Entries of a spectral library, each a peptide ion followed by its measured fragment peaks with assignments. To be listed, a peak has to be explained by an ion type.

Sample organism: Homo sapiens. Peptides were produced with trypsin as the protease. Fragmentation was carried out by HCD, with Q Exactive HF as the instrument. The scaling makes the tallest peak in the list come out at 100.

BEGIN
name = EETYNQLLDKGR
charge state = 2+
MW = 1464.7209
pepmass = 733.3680
Peak	mz	Abundance	assignment
1	101.071	22	immonium Q
2	102.055	35	a1
3	112.087	23	immonium R-NH3
4	136.075	87	immonium Y
5	175.119	100	y1
6	232.140	25	y2
7	241.081	21	b2-H2O
8	342.129	30	b3-H2O
9	360.234	74	y3
10	470.262	20	int(QLLD)
11	475.262	40	y4
12	588.345	31	y5
13	604.324	30	y10++
14	701.427	40	y6
15	724.856	21	p-NH3++
16	812.462	22	y7-NH3
17	829.487	34	y7
18	943.523	70	y8
19	991.476	81	b8
20	1106.591	23	y9
END
Confidence: 99%